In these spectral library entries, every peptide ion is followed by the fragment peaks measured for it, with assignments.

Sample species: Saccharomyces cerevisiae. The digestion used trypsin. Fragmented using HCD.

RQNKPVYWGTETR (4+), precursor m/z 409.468
{102.055, 71} imm(E)
{110.072, 12}
{112.088, 14} imm(R-NH3)
{120.082, 25}
{129.103, 35}
{130.052, 11}
{130.066, 33}
{130.087, 9}
{136.076, 100} imm(Y)
{147.114, 23}
{157.109, 8} y1-H2O+
{159.093, 24} imm(W)
{159.114, 12}
{169.135, 18}
{175.120, 10} y1+
{193.098, 8}
{195.076, 6}
{197.130, 14}
{218.151, 27}
{221.093, 12}
{242.197, 15}
{270.195, 25}
{276.169, 18} y2+
{284.468, 7}
{317.221, 19}
{348.224, 7}
{362.218, 7} b6++
{405.207, 15} y3+
{405.266, 13}
{429.754, 20}
{433.257, 36}
{443.750, 7} b7++
{480.291, 10}
{506.266, 12} y4+
{527.311, 11} b4+
{534.305, 11}
{537.306, 33}
{545.269, 16} y5-H2O+
{562.301, 45}
{563.290, 20} y5+
{663.342, 7}
{666.349, 10}
{691.343, 6}
{729.478, 7}
{731.351, 11} y6-H2O+
{748.367, 12}
{759.370, 8}
{766.453, 7}
{830.819, 6}
{880.591, 8}
{894.421, 9} y7-H2O+
{911.425, 9}
{1542.323, 7}
ID confidence: 99%